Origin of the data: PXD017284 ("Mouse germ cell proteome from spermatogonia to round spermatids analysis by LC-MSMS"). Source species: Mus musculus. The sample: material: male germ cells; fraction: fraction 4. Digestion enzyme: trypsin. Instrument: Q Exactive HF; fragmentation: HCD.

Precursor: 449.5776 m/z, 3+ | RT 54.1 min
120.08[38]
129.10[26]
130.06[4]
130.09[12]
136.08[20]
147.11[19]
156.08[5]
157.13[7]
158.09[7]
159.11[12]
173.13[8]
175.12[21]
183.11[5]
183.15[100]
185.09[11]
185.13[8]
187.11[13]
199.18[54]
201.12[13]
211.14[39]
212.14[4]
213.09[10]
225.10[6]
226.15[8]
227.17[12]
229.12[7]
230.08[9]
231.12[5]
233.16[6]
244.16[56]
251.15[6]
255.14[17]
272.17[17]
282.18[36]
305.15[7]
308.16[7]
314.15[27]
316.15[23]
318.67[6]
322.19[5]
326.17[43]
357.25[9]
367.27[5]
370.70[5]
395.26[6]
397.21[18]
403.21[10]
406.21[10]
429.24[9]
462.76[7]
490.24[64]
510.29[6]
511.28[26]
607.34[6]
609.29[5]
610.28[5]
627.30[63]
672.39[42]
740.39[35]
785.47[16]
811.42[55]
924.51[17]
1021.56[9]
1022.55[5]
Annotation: {"internal-LA-CO": 157.13, "y1-NH3": 158.09, "y1": 175.12, "a2": 183.15, "internal-DP-CO": 185.09, "internal-LA": 185.13, "internal-LD-CO": 201.12, "b2": 211.14, "internal-DP": 213.09, "internal-HS": 225.10, "internal-LD": 229.12, "internal-LH": 251.15, "y2-NH3": 255.14, "y2": 272.17, "internal-PLA": 282.18, "y5-H2O 2+": 305.15, "b3-H2O": 308.16, "y5 2+": 314.15, "internal-ALH": 322.19, "b3": 326.17, "y6 2+": 370.70, "internal-PLAL": 395.26, "y7-H2O 2+": 397.21, "y3": 403.21, "y7 2+": 406.21, "y8 2+": 462.76, "y4": 490.24, "y9 2+": 511.28, "b6": 607.34, "y5-H2O": 609.29, "y5-NH3": 610.28, "y5": 627.30, "y6": 740.39, "y7": 811.42, "y8": 924.51, "y9": 1021.56}
Candidates:
#1 PLDPLALHSMPR [99%]
PTMs: none
Calculated mass: 1345.7176 Da
Mass error: -4.9 ppm
Explained intensity: 63%
Backbone bonds with an ion: 10 of 11
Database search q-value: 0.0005
From protein: E3 SUMO-protein ligase PIAS4 (Pias4, Q9JM05)
Location: 80-91
Protein's organism: Mus musculus
Neutral mass: 1345.711 Da
Order not fixed by the main ion series: P1-L2